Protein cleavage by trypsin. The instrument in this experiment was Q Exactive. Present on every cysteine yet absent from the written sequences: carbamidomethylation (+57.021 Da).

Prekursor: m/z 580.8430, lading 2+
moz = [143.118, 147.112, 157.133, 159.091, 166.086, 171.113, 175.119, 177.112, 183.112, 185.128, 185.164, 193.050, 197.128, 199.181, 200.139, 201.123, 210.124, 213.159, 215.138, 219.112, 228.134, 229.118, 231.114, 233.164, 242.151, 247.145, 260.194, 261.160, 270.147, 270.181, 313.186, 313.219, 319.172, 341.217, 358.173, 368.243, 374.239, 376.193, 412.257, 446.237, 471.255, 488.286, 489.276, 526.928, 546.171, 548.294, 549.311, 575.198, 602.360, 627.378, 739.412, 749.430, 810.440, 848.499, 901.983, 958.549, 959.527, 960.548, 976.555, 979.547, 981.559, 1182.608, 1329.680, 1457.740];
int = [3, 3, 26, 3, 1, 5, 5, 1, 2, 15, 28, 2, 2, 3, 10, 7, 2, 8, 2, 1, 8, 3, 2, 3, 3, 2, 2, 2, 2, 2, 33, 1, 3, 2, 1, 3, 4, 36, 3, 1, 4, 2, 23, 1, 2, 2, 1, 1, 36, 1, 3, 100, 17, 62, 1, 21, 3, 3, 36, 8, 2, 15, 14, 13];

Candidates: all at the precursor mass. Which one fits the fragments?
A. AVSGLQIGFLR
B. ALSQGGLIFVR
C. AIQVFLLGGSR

Answer C: AIQVFLLGGSR.

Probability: 99%
Marked peaks: 175.12 [y1+], 319.17 [y3+], 376.19 [y4+], 489.28 [y5+], 602.36 [y6+], 749.43 [y7+], 848.50 [y8+], 976.56 [y9+], 185.13 [b2+], 313.19 [b3+], 412.26 [b4+], 958.55 [y9-H2O+], 959.53 [y9-NH3+], 157.13 [a2+], 143.12 [internal LG-CO], 171.11 [internal LG], 200.14 [internal QV-CO], 228.13 [internal QV], 233.16 [internal FL-CO], 242.15 [internal IQ], 247.15 [internal VF], 261.16 [internal FL], 341.22 [internal IQV], 488.29 [internal IQVF]